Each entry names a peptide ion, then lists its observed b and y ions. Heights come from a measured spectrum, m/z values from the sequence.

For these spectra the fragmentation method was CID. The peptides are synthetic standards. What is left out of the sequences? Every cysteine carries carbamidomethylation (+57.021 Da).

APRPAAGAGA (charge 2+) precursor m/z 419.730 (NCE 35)
147.076 | 0.22 y2
169.097 | 0.01 b2
218.114 | 0.05 y3
275.135 | 0.07 y4
311.177 | 0.02 b7++
325.198 | 0.09 b3
335.685 | 0.01 y8++
346.696 | 0.28 b8++
375.206 | 1.00 b9++
384.212 | 0.11 y9++
493.288 | 0.08 b5
514.262 | 0.11 y7
564.325 | 0.15 b6
621.347 | 0.12 b7
670.363 | 0.02 y8
692.384 | 0.54 b8
749.405 | 0.06 b9
767.416 | 0.01 y9

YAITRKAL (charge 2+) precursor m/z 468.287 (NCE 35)
132.102 | 0.01 y1
203.139 | 0.09 y2
235.108 | 0.36 b2
244.171 | 0.01 y4++
294.695 | 0.03 y5++
303.174 | 0.06 b5++
331.234 | 0.05 y3
348.192 | 0.05 b3
351.237 | 0.76 y6++
367.221 | 0.06 b6++
386.756 | 0.39 y7++
402.740 | 1.00 b7++
449.239 | 0.09 b4
487.335 | 0.07 y4
588.383 | 0.54 y5
605.341 | 0.07 b5
701.467 | 0.63 y6
733.436 | 0.20 b6
772.504 | 0.09 y7
804.473 | 0.05 b7

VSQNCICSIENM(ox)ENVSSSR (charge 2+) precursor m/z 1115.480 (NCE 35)
349.183 | 0.08 y3
429.209 | 0.03 b4
436.215 | 0.47 y4
520.227 | 0.01 y9++
535.283 | 0.11 y5
584.749 | 0.01 y10++
589.240 | 0.02 b5
641.291 | 0.01 y11++
649.326 | 0.17 y6
684.807 | 0.03 y12++
702.324 | 0.10 b6
778.369 | 0.17 y7
821.364 | 0.01 y14++
862.355 | 0.08 b7
901.379 | 0.03 y15++
925.404 | 0.20 y8
949.387 | 0.06 b8
958.401 | 0.07 y16++
1022.430 | 0.17 y17++
1039.447 | 0.59 y9
1062.471 | 0.27 b9
1065.946 | 0.14 y18++
1168.490 | 1.00 y10
1191.513 | 0.20 b10
1281.574 | 0.22 y11
1305.556 | 0.07 b11
1368.606 | 0.62 y12
1452.592 | 0.09 b12
1528.637 | 0.59 y13
1581.634 | 0.06 b13
1641.721 | 0.13 y14
1695.677 | 0.07 b14
1794.745 | 0.40 b15
1801.751 | 0.08 y15
1881.778 | 0.10 b16
1915.794 | 0.01 y16
1968.810 | 0.04 b17